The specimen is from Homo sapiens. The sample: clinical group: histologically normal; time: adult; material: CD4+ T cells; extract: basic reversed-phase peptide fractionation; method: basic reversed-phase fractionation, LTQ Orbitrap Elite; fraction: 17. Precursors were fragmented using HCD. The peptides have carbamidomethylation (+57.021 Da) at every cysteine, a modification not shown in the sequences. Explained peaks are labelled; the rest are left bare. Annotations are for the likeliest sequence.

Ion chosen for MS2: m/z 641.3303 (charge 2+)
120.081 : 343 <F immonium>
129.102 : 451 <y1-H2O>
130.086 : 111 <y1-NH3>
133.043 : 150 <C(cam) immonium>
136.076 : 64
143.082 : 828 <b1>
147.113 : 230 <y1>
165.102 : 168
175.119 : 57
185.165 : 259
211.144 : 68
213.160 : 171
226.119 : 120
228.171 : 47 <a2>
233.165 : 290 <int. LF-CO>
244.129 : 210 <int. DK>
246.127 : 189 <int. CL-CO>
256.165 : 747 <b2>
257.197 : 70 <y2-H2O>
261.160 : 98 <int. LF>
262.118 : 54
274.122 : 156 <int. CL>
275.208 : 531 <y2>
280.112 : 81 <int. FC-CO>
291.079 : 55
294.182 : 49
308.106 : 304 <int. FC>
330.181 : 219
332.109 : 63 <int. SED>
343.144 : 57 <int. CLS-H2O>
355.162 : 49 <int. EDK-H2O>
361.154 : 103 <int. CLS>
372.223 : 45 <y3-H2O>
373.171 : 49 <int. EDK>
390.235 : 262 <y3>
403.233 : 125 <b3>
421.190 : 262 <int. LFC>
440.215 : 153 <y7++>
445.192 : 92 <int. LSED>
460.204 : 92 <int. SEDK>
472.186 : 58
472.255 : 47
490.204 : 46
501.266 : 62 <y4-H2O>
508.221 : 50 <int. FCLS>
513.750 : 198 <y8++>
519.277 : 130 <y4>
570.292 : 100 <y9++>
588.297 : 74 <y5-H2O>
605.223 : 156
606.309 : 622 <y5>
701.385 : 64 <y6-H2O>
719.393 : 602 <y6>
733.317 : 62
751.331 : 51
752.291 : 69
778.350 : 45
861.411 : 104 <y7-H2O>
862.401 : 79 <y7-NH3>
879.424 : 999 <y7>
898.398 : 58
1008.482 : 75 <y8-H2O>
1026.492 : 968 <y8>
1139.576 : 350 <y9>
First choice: [Carbamyl]-VLFCLSEDKK
Probability correct: 99%
PTMs: carbamylation on the N-terminus; Molecular formula: C56H92N14O18S; Calculated monoisotopic mass: 1280.6435 Da; Precursor error: +2.0 ppm; Intensity explained: 85%; Bonds covered: 9 of 9; Residues the ladder does not order: none